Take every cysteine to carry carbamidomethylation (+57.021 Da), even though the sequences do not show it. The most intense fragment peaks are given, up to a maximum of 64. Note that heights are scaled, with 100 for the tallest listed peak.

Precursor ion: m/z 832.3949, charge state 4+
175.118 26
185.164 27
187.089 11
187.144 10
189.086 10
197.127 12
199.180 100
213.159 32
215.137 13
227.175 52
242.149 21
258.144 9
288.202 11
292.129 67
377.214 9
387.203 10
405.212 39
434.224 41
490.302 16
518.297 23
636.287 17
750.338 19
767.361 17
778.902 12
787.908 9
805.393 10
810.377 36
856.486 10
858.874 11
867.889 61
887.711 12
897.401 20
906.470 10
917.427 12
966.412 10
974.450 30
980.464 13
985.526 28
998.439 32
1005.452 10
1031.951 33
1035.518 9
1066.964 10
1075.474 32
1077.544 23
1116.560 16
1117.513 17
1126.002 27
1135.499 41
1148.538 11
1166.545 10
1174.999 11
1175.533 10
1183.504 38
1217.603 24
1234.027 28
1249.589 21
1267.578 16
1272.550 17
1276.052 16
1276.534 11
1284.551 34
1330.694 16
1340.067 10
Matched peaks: 199.180 a2 | 292.129 SGF internal | 867.889 y15++ | 227.175 b2 | 434.224 y4 | 1135.499 y10 | 405.212 LSGF internal | 1183.504 y21++ | 810.377 y14++ | 1284.551 y23++ | 1031.951 y18++ | 998.439 y9 | 1075.474 y19++ | 974.450 y17++ | 1234.027 y22++ | 1126.002 y20++ | 518.297 b5 | 242.149 LQ internal | 897.401 y8 | 750.338 y7 | 1272.550 y11 | 636.287 y6 | 1117.513 y10-H2O | 1276.052 y23-NH3++ | 490.302 a5 | 917.427 y16++ | 858.874 y15-H2O++ | 1174.999 y21-NH3++ | 189.086 TS internal | 1340.067 y24-NH3++ | 1066.964 y19-NH3++ | 258.144 y2-H2O
Candidate peptides:
- ILSGFLQTTDTSDNVDSFLHHTFNSDGTEK	99%
Precursor error: +3.9 ppm
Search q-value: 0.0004

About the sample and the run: Biological source: Arabidopsis thaliana. Purified TPLATE complex crosslinked with DSSO in solution, reduced, alkylated, Trypsin/LysC digested; nanoLC on 50 cm μPAC C18 column, Orbitrap Fusion Lumos data-dependent acquisition with stepped HCD. Proteins were proteolysed with trypsin.